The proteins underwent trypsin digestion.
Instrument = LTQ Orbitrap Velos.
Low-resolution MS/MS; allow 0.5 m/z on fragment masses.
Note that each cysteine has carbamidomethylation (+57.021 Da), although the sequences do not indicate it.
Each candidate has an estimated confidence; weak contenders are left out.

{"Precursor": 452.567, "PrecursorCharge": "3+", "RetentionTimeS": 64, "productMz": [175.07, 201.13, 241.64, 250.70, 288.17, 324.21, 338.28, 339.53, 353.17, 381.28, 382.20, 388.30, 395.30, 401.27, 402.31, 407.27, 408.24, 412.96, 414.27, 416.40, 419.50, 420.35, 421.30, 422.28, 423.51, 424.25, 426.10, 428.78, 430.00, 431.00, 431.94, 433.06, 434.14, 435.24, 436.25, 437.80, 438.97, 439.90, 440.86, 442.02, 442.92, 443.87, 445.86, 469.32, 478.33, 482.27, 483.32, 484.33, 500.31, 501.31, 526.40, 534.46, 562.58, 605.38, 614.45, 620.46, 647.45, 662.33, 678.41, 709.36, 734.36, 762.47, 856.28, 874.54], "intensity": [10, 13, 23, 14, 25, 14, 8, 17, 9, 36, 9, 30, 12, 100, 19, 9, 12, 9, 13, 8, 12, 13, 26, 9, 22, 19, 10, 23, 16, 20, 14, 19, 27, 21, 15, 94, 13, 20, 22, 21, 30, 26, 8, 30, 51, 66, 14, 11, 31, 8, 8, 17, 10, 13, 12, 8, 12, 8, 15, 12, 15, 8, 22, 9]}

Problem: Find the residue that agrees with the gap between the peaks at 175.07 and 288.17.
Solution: The spacing comes out at 113.10. That corresponds to leucine or isoleucine (L/I), residue mass 113.08.

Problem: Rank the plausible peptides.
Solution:
1. GASNTYDFVIIR 0.99

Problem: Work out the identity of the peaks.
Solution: 175.07 y1 +R; 288.17 y2 +I; 401.27 y3 +I; 201.13 y3^2+; 500.31 y4 +V; 647.45 y5 +F; 324.21 y5^2+; 762.47 y6 +D; 614.45 y10^2+; 856.28 b8; 428.78 b8^2+; 478.33 b9^2+ +V; 482.27 y4-18; 469.32 b9-18^2+; 402.31 y3 isotope; 501.31 y4 isotope